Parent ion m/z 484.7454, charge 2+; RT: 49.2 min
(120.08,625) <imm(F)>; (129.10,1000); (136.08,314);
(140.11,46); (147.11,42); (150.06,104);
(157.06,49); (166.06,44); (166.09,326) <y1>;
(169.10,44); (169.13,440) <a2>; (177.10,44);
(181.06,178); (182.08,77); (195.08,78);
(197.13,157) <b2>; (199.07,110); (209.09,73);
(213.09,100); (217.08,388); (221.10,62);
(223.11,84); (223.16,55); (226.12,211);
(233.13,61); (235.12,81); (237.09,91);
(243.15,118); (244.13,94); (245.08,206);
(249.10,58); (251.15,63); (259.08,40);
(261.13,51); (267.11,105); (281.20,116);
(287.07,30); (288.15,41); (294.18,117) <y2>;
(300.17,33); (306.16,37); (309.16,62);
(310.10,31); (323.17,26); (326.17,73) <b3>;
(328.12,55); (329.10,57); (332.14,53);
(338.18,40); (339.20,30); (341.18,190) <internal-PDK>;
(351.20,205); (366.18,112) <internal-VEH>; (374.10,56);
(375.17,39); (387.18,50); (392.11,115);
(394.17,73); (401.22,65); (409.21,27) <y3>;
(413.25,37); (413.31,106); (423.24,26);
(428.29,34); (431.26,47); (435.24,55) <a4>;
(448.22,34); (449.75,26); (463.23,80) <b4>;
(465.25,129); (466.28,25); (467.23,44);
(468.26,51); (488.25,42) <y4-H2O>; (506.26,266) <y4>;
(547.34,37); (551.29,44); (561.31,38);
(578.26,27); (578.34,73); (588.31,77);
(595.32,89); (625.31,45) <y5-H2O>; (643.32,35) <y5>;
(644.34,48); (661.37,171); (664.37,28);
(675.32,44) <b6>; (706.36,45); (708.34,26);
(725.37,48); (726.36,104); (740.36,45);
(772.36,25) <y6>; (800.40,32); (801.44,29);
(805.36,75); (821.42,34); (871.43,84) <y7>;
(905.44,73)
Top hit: PVEHPDKF
Probability: 99%
Modifications: none
Chemical formula: C45H65N11O13
Intensity explained: 28%
Bond coverage: 7 of 7
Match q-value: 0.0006
Species: Homo sapiens
Precursor neutral mass: 967.476 Da
Stretches of unproven order: none
Probable second peptide in the scan: DEM[+15.9949]LNKGF, 2+, precursor 485.22. Ions: y2 223.11, b2 245.08, y3 351.20, b3 392.11, y4 465.25, y6 725.37

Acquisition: Sample origin: Homo sapiens. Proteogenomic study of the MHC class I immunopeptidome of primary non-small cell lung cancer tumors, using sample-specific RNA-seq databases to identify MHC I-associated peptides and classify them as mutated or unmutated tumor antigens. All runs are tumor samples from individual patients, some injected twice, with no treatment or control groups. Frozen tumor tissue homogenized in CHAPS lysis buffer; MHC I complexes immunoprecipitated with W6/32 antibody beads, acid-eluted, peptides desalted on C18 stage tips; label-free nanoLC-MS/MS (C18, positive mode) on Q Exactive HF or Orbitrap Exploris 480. Recorded for this sample: material: lung tumor tissue; clinical group: non-small cell lung carcinoma; extract: MHC class I immunoprecipitation (W6/32), eluted peptides. Peptides analyzed as is, no protease digest.